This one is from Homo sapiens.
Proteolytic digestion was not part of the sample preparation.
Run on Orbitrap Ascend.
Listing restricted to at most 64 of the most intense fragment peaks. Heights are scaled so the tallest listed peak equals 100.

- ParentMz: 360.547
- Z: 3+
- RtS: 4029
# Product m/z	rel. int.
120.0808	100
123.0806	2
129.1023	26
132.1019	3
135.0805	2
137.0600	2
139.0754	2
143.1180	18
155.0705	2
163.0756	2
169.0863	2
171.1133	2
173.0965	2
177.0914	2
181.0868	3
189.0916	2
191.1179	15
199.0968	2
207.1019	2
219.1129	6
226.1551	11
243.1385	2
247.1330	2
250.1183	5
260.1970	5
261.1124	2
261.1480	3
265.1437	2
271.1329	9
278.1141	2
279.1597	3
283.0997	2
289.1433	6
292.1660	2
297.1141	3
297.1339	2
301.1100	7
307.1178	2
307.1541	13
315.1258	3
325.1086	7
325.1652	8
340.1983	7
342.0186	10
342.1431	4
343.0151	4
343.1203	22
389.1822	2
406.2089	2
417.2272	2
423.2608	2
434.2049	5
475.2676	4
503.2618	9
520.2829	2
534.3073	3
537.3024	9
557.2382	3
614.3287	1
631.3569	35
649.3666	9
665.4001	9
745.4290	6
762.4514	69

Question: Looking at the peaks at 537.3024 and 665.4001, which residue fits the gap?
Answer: For a gap of 128.0977, the match is lysine (K), with residue mass 128.0950.

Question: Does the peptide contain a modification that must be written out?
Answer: Modifications to report: none.

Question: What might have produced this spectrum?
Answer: FAVPKNYKL
Certainty: 0.99

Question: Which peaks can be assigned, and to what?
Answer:
* 132.1019 = y1
* 260.1970 = y2
* 423.2608 = y3
* 537.3024 = y4
* 665.4001 = y5
* 762.4514 = y6
* 219.1129 = b2
* 745.4290 = y6-NH3
* 191.1179 = a2
* 143.1180 = int(AV-CO)
* 171.1133 = int(AV)
* 226.1551 = int(PK)
* 250.1183 = int(NY-CO)
* 278.1141 = int(NY)
* 292.1660 = int(YK)
* 340.1983 = int(PKN)
* 406.2089 = int(KNY)
* 503.2618 = int(PKNY)
* 534.3073 = int(KNYK)
* 631.3569 = int(PKNYK)
* 120.0808 = Imm-F

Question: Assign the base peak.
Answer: mz=120.0808; ion=Imm-F; description=the immonium ion of phenylalanine

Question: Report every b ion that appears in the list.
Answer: b2.

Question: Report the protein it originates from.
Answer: Cleavage and polyadenylation specificity factor subunit 5 (NUDT21, O43809), residues 185 to 193.

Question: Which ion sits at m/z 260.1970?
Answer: Assignment for m/z 260.1970: y2, i.e. the last 2 residues (KL), charge 1+.